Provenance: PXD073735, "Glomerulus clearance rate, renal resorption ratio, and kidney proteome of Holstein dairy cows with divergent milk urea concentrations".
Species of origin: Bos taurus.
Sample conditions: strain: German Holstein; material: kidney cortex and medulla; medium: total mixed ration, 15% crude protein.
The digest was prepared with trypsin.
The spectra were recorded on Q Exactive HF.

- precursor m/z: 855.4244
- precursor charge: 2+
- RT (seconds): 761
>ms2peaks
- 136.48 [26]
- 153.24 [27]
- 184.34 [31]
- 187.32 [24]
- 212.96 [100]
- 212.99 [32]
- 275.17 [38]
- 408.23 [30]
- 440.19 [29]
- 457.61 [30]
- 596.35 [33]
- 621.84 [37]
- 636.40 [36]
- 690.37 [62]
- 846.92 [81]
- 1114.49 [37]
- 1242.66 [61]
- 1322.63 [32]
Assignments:
* 275.17 = y2
* 596.35 = y5
* 621.84 = y11++
* 690.37 = y12++
* 846.92 = parent-NH3++
* 1114.49 = b10
* 1242.66 = y11
Top hit: DTNHGPQNHLAHLQK [very likely]
PTMs: none
Precursor error: -3.0 ppm
Bond coverage: 4 of 14
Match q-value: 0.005
Protein: 10-formyltetrahydrofolate dehydrogenase (ALDH1L1, E1BMG9)
Organism: Bos taurus
Neutral mass: 1708.834 Da
Order not fixed by the main ion series: D1-N3, G5-L10, A11-L13, Q14-K15